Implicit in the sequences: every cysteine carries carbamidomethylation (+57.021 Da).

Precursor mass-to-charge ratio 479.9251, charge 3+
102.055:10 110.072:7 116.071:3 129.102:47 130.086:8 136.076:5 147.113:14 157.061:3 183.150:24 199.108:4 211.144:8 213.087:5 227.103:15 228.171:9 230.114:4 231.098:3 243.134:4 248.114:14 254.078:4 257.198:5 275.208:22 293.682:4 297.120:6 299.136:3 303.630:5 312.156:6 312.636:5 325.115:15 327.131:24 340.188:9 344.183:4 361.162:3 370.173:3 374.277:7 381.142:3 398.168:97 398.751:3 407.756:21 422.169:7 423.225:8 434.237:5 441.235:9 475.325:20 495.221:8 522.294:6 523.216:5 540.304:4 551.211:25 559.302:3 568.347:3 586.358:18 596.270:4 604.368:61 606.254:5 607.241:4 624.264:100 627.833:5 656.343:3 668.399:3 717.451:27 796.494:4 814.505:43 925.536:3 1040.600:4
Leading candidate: unknown

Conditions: The sample comes from Borreliella burgdorferi. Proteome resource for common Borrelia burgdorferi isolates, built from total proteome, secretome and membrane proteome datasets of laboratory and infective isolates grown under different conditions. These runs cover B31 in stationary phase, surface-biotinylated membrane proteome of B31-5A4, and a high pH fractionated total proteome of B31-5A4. Sample conditions: run type: fraction series; strain: B31-5A4; extract: total proteome, high pH reversed-phase fractionation; fraction: fraction 8.